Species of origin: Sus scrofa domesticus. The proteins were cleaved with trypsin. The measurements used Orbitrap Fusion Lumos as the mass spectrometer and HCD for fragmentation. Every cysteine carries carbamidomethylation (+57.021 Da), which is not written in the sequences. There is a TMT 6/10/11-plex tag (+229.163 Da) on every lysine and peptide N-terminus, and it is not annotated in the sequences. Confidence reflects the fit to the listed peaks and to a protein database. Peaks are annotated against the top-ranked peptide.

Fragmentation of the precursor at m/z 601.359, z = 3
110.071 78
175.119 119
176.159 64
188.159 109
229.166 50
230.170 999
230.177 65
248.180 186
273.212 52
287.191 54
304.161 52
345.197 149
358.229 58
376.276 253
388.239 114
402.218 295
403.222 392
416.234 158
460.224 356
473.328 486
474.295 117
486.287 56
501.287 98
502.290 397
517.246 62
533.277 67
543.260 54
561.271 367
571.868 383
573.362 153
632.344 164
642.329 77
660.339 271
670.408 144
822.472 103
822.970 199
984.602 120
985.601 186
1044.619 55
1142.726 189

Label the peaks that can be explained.
230.170 intact tag, 345.197 b1, 376.276 y1, 460.224 b2, 473.328 y2, 533.277 a3, 543.260 b3-H2O, 561.271 b3, 571.868 y7^2+, 632.344 a4, 642.329 b4-H2O, 660.339 b4, 670.408 int(PGGTK), 1142.726 y7

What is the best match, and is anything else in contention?
- DDTVPGGTKPK	0.99

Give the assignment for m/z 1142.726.
The peak at m/z 1142.726 is assigned to y7, which represents the last 7 residues (PGGTKPK), charge 1+.

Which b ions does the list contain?
b1, b2, b3 and b4.

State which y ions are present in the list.
y1, y2 and y7.

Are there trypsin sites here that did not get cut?
No.